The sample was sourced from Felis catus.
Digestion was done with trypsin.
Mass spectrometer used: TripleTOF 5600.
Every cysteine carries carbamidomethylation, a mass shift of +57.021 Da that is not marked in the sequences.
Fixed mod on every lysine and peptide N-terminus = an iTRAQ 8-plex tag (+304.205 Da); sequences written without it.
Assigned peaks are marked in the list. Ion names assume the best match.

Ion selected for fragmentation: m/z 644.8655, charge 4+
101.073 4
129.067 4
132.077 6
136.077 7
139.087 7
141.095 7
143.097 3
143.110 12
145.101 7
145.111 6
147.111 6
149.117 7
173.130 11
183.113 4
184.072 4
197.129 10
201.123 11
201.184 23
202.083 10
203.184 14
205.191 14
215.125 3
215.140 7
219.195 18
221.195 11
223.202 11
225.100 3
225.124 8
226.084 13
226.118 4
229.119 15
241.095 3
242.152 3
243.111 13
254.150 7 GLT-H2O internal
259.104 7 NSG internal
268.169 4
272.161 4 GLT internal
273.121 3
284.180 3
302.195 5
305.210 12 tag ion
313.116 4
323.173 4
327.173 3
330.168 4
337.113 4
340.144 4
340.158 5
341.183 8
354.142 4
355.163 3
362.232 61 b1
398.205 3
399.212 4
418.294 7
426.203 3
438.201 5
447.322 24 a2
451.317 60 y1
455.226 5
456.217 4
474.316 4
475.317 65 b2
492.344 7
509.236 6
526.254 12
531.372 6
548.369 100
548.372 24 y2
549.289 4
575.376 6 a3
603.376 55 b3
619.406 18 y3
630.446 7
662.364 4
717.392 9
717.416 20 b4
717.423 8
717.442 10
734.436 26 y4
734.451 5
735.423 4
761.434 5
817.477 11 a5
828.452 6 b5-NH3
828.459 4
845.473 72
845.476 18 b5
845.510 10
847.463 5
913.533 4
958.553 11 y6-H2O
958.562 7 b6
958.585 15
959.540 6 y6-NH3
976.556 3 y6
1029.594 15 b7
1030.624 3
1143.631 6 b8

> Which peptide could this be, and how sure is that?
GLQNQIANSGLTVELDAPK - 99%

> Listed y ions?
y1, y2, y3, y4 and y6.